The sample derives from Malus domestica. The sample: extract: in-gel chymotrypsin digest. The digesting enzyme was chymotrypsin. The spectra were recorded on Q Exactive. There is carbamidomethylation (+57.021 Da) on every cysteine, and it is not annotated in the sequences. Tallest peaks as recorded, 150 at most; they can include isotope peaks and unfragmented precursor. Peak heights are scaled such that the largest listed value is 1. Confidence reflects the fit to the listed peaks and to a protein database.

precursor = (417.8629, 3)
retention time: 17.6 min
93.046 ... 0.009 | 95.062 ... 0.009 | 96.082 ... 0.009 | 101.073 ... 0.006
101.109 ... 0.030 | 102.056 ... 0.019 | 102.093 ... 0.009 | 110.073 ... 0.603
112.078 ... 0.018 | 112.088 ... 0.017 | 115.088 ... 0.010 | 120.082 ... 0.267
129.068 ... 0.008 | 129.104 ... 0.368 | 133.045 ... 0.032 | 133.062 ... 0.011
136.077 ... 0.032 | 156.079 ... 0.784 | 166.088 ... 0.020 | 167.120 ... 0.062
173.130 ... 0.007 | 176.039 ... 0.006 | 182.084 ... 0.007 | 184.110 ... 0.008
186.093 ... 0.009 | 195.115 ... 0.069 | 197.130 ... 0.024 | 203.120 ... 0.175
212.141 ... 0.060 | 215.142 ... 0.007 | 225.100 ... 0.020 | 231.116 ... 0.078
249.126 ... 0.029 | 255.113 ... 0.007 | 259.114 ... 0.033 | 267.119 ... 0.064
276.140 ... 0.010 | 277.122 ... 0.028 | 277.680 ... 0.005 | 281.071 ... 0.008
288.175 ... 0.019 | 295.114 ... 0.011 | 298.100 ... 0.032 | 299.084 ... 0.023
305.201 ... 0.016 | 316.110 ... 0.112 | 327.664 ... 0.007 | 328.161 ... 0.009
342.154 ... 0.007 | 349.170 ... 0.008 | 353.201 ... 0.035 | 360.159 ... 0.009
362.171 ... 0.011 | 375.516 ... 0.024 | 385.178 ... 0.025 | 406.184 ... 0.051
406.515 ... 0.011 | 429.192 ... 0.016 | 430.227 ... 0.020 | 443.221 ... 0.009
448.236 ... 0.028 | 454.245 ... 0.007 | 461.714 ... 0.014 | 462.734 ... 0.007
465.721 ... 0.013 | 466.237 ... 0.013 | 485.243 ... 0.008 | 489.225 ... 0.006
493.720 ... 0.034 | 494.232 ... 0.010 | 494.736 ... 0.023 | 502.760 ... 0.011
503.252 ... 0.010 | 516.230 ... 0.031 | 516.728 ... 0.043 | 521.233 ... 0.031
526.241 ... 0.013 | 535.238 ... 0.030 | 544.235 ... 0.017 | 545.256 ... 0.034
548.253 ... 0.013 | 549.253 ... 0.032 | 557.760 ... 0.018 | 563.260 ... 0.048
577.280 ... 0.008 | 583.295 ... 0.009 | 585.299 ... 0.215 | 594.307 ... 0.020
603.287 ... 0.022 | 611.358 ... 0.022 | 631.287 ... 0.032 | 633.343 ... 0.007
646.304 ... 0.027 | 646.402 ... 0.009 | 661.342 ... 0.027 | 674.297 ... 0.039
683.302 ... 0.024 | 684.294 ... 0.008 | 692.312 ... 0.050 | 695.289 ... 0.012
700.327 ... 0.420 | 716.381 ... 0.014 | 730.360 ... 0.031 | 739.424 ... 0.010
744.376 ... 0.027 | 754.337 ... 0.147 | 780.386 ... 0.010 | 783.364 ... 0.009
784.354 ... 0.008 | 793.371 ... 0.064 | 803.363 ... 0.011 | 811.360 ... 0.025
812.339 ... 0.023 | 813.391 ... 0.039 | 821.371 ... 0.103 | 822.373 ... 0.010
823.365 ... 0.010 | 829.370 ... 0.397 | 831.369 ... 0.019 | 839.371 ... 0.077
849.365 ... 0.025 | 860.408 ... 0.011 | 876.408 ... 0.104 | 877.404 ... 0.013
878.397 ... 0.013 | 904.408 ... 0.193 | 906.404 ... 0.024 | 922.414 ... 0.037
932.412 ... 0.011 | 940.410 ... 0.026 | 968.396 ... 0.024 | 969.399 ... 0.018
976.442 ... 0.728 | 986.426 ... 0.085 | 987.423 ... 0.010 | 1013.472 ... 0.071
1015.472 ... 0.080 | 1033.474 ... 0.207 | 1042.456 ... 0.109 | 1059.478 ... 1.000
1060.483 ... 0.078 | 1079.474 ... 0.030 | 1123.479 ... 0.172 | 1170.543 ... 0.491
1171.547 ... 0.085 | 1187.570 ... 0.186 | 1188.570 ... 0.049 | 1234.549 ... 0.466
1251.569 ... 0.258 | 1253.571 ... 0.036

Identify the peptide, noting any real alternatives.
KM(ox)FEDRLCH
Confidence: 0.99

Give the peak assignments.
156.079,y1+
316.110,y2+
429.192,y3+
585.299,y4+
700.327,y5+
829.370,y6+
976.442,y7+
1123.479,y8+
276.140,b2+
298.100,y2-H2O+
683.302,y5-NH3+
342.154,y5-NH3++
811.360,y6-H2O+
812.339,y6-NH3+
1059.478,y8-CH4SO+
212.141,b2-CH4SO+
259.114,b2-NH3+
406.184,b3-NH3+
603.287,b5-CH4SO+
1079.474,b8-NH3+
101.109,a1+
1251.569,prec+
430.227,internal RLC
545.256,internal DRLC
548.253,internal FEDR
102.056,imm. E
110.073,imm. H
112.088,imm. R-NH3
120.082,imm. F
133.045,imm. C(cam)
1060.483,y8-CH4SO+ iso1

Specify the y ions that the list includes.
y1, y2, y3, y4, y5, y6, y7 and y8.

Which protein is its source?
Glutathione S-transferase class-mu 26 kDa isozyme (P08515, Schistosoma japonicum), residues 131 to 139.

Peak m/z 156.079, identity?
The ion observed at m/z 156.079 is y1+. It represents the last residue (H), charge 1+.

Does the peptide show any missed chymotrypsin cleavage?
The peptide has 2, after F3 and L7.